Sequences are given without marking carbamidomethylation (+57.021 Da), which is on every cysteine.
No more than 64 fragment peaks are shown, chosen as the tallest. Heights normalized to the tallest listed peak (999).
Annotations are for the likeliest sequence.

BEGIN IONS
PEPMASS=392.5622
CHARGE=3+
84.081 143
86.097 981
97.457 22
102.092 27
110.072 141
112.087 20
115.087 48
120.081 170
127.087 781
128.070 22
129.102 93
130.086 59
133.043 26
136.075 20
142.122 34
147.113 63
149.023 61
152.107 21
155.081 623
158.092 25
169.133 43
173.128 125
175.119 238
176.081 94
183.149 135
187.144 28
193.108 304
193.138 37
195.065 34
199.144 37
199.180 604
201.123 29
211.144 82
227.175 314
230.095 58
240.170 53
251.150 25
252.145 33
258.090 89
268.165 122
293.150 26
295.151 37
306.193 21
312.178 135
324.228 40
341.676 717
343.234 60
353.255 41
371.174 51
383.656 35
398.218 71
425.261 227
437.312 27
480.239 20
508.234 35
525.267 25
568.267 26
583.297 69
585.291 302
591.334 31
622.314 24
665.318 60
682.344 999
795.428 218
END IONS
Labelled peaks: 682.344 [y5]; 86.097 [imm(L/I)]; 127.087 [a2]; 341.676 [y5^2+]; 155.081 [b2]; 199.180 [LI-CO internal]; 227.175 [LI internal]; 585.291 [y4]; 175.119 [y1]; 425.261 [y3]; 795.428 [y6]; 110.072 [imm(H)]; 312.178 [y2]; 183.149 [PL-CO internal]; 268.165 [b3]; 258.090 [PC internal]; 211.144 [PL internal]; 398.218 [y6^2+]; 665.318 [y5-NH3]; 230.095 [PC-CO internal]; 240.170 [a3]; 371.174 [LPC internal]; 324.228 [PLI internal]; 295.151 [y2-NH3]; 508.234 [PCLH internal]; 437.312 [PLIL internal]; 293.150 [y4^2+]; 133.043 [imm(C(cam))]; 568.267 [y4-NH3]; 251.150 [LH internal]; 158.092 [y1-NH3]; 112.087 [imm(R-NH3)]
Proposed peptides:
#1 GPLILPCLHR [99%]
Share of listed intensity explained: 80%
Cleavages seen: 8 of 9
Neutral mass: 1174.665 Da
Residues the ladder does not order: G1-P2

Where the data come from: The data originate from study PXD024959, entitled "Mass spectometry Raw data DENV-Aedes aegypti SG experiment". Species listed for the study: Aedes aegypti and Dengue virus. DENV2 virions grown in C6/36 cells, sucrose-gradient purified, incubated 1 h at 30 °C with or without salivary gland extract, re-purified, heat inactivated, precipitated, trypsin digested; LC-MS/MS on Orbitrap; Mascot/Scaffold search. Digestion of the proteins employed trypsin.